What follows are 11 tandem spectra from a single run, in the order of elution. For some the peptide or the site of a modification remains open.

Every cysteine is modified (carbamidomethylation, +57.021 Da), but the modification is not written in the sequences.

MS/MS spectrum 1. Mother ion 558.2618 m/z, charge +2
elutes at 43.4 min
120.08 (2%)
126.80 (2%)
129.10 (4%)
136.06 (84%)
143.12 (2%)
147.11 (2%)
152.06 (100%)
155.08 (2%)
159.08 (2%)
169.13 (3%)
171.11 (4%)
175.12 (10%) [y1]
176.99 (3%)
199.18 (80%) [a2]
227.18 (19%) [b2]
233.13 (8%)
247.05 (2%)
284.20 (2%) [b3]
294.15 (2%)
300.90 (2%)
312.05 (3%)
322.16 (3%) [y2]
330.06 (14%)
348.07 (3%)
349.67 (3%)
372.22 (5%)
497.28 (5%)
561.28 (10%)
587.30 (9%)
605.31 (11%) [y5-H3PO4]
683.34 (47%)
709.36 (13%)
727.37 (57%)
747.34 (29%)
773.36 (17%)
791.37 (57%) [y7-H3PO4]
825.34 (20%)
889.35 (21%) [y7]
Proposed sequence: ILGET(ph)SLM(ox)R [55%] / ILGETS(ph)LM(ox)R [40%]
Positional isomers that this scan does not fully resolve.

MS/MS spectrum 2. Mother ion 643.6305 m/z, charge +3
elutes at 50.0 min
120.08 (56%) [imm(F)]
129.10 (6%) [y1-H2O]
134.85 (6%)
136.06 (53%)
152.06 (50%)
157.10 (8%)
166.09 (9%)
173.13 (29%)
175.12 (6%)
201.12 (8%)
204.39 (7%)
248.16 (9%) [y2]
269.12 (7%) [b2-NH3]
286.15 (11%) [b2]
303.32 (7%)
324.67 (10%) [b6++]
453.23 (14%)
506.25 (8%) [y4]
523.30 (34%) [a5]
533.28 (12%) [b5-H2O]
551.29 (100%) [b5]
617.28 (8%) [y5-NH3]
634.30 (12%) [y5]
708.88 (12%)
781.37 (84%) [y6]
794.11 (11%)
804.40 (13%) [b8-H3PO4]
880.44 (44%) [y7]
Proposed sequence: ERPPAPS(ph)SFVFQEETK [65%] / ERPPAPSS(ph)FVFQEETK [30%]
Positional isomers that this scan does not fully resolve.

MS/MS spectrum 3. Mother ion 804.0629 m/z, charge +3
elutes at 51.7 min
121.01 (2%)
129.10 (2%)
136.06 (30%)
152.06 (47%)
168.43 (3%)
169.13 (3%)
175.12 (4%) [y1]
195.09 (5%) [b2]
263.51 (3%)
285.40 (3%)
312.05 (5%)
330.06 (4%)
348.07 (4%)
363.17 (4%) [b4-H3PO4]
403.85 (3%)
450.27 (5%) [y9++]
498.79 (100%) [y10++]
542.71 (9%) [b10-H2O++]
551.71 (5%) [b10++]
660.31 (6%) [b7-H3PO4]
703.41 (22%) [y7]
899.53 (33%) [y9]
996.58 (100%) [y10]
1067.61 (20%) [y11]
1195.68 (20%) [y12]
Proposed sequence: GHVS(ph)PAEDQTIQAPPVSVSALAR [90%]

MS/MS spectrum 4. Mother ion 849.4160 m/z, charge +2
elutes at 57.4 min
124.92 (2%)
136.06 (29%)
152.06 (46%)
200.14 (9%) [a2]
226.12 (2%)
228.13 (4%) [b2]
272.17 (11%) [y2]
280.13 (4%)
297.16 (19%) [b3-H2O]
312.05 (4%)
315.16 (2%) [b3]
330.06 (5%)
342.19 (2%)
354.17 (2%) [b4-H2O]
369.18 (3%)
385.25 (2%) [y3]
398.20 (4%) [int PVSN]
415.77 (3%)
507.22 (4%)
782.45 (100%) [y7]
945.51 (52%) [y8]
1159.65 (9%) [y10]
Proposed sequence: NLSGS(ph)TLYPVSNIPR [65%] / NLS(ph)GSTLYPVSNIPR [25%]
Positional isomers that this scan does not fully resolve.

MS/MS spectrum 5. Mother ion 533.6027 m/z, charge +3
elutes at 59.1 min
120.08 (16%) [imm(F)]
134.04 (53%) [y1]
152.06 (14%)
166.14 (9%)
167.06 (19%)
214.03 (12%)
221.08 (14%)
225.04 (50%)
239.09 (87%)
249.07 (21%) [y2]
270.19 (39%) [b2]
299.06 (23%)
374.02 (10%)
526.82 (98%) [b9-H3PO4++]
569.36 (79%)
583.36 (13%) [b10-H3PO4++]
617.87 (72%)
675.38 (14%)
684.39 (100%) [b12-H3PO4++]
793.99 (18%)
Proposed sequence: RLPIFSRLS(ph)ISDD [50%] / RLPIFS(ph)RLSISDD [40%]
Positional isomers that this scan does not fully resolve.

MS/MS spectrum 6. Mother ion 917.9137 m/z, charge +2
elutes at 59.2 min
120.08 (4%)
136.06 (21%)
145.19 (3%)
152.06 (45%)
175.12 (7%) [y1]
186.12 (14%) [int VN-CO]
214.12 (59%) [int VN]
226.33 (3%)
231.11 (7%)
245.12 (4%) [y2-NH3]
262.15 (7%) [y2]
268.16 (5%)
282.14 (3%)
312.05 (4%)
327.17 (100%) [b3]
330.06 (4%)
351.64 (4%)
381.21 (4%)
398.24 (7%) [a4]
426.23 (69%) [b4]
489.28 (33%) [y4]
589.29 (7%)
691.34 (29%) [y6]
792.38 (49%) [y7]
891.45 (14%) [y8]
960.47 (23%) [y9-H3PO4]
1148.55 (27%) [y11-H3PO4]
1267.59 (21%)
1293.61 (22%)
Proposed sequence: (ac)-AVNVYSTS(ph)VTSDNLSR [75%] / (ac)-AVNVYS(ph)TSVTSDNLSR [15%]
Positional isomers that this scan does not fully resolve.

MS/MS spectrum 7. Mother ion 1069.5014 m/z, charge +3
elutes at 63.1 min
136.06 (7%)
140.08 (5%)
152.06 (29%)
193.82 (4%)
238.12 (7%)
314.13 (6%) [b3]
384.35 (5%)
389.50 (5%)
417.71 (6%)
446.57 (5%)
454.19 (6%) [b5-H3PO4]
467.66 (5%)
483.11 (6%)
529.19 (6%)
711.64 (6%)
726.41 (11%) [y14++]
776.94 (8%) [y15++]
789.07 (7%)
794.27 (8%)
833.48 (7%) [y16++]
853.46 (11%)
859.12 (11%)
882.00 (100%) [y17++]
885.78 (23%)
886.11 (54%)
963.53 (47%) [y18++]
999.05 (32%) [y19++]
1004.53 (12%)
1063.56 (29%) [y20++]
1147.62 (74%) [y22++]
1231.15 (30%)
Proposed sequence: TPDS(ph)APPS(ph)PAEAYPITPASVSARPPVAFPR [55%] / T(ph)PDSAPPS(ph)PAEAYPITPASVSARPPVAFPR [35%]
Positional isomers that this scan does not fully resolve.

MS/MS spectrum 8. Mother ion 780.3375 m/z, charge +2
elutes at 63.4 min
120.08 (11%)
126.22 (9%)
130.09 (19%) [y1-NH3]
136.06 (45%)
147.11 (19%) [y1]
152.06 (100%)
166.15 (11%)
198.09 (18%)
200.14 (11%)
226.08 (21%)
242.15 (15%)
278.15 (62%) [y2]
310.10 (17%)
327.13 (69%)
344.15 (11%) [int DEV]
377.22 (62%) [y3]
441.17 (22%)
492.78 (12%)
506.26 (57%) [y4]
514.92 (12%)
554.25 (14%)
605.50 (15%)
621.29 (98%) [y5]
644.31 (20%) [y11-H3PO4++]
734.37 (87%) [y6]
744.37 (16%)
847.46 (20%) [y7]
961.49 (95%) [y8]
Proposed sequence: SSS(ph)QENLLDEVMK [85%] / SS(ph)SQENLLDEVMK [5%] / S(ph)SSQENLLDEVMK [5%]
Positional isomers that this scan does not fully resolve.

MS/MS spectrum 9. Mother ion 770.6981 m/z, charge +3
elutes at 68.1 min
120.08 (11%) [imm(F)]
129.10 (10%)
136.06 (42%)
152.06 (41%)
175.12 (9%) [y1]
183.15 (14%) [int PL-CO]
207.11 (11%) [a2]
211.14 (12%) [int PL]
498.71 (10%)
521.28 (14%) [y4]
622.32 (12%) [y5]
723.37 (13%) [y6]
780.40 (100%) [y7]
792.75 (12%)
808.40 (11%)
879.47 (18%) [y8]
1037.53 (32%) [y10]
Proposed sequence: SFTQSS(ph)PTFPLASVGTTFAQR [45%] / S(ph)FTQSSPTFPLASVGTTFAQR [15%] / SFTQS(ph)SPTFPLASVGTTFAQR [15%] / SFTQSSPT(ph)FPLASVGTTFAQR [10%] / something unlisted [15%]
Positional isomers that this scan does not fully resolve.

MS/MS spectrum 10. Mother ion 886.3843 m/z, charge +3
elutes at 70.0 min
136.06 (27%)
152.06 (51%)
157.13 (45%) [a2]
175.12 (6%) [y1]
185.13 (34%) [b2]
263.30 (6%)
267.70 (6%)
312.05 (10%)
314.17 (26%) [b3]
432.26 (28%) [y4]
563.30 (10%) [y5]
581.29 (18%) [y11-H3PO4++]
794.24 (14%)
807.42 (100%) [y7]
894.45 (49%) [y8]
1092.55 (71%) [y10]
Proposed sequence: ALEYSNGIFDCQS(ph)PTSPFMGSLR [85%] / something unlisted [15%]

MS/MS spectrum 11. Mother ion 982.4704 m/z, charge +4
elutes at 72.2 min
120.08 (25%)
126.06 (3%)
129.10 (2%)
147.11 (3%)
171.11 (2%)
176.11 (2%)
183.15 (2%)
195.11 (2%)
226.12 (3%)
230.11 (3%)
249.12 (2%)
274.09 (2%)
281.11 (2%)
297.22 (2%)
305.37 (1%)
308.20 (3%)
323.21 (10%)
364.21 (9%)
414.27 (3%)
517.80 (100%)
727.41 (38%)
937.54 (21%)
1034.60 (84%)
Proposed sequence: no peptide assigned

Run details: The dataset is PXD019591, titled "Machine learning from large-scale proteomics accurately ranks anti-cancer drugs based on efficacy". Derived from Homo sapiens. Urea lysis, trypsin digestion, Oasis HLB desalting, TiO2 phosphopeptide enrichment; LC-MS/MS on Dionex UltiMate 3000 with Q Exactive Plus, 60 min gradient, data-dependent HCD acquisition. The sample: material: cancer cell line. Proteins were cut into peptides with trypsin. Mass spectrometer used: Q Exactive Plus.